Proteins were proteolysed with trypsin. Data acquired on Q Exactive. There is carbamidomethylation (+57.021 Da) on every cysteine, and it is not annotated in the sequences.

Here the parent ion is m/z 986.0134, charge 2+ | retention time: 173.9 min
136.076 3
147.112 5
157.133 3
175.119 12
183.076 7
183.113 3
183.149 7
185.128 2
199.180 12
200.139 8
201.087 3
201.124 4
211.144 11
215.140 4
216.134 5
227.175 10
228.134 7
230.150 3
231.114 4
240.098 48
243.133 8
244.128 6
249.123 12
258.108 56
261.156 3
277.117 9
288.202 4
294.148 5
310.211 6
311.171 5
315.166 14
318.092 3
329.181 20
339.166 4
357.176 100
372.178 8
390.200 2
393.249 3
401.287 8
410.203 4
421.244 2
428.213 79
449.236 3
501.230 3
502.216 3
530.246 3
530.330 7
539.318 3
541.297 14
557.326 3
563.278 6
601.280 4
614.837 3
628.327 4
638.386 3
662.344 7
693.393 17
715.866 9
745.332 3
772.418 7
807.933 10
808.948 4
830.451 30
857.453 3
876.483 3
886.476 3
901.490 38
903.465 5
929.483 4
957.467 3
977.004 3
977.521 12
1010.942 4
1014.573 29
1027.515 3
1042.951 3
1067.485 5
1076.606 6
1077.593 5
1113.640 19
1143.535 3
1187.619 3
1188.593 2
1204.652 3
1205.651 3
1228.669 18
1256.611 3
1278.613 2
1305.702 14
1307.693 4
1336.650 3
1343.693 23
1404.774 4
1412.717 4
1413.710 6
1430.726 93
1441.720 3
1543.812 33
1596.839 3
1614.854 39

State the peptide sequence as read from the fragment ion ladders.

The neutral mass calculated from the precursor m/z 986.0134 and charge 2+ is 1970.012 Da.

y ions: C-terminus first, starting mass water plus a proton (19.018):
y1 175.119: +156.101 = R
y2 288.202: +113.083 = L/I
y3 401.287: +113.085 = L/I
y4 530.330: +129.043 = E
y5 693.393: +163.063 = Y
y6 830.451: +137.058 = H
y7 901.490: +71.039 = A
y8 1014.573: +113.083 = L/I
y9 1113.640: +99.067 = V
y10 1228.669: +115.029 = D
y11 1343.693: +115.024 = D
y12 1430.726: +87.033 = S
y13 1543.812: +113.086 = L/I
y14 1614.854: +71.042 = A
From the final y ion to the full peptide (MH+): 356.17 = an unresolved gap

Here is the b series, read from the N-terminus and starting from a proton (1.007):
b2 201.087: +200.080 = a gap that may be A + E (this step gives no order)
b3 258.108: +57.021 = G
b4 357.176: +99.068 = V
b5 428.213: +71.037 = A
b6 541.297: +113.084 = L/I
b7 628.327: +87.030 = S

So far the sequence reads <200.080>GVALSDDVLAHYELLR, with masses in place of the unread parts. Each L may be isoleucine.

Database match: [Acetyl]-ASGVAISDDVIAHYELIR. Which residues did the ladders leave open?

200.080 Da is [Acetyl]-AS, whose residues add up to 200.080.
Its calculated mass is 1970.011 Da, and the precursor gives 1970.012.

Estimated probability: 99%
Peak assignments: 136.076 imm(Y); 157.133 int(AI-CO); 175.119 y1; 183.076 b2-H2O; 183.113 int(IS-H2O); 185.128 int(AI); 199.180 int(LI-CO); 201.087 b2; 201.124 int(IS); 215.140 int(EL-CO); 227.175 int(LI); 228.134 int(GVA); 240.098 b3-H2O; 243.133 int(EL); 244.128 int(SGV); 258.108 b3; 288.202 y2; 315.166 int(SGVA); 318.092 int(SDD); 329.181 a4; 339.166 b4-H2O; 357.176 b4; 401.287 y3; 410.203 b5-H2O; 428.213 b5; 530.330 y4; 541.297 b6; 557.326 y9(2+); 614.837 y10(2+); 628.327 b7; 693.393 y5; 715.866 y12(2+); 807.933 y14(2+); 830.451 y6; 901.490 y7; 929.483 y17(2+); 977.004 p-H2O(2+); 1014.573 y8; 1113.640 y9; 1228.669 y10; 1343.693 y11; 1412.717 y12-H2O; 1413.710 y12-NH3; 1430.726 y12; 1543.812 y13; 1596.839 y14-H2O; 1614.854 y14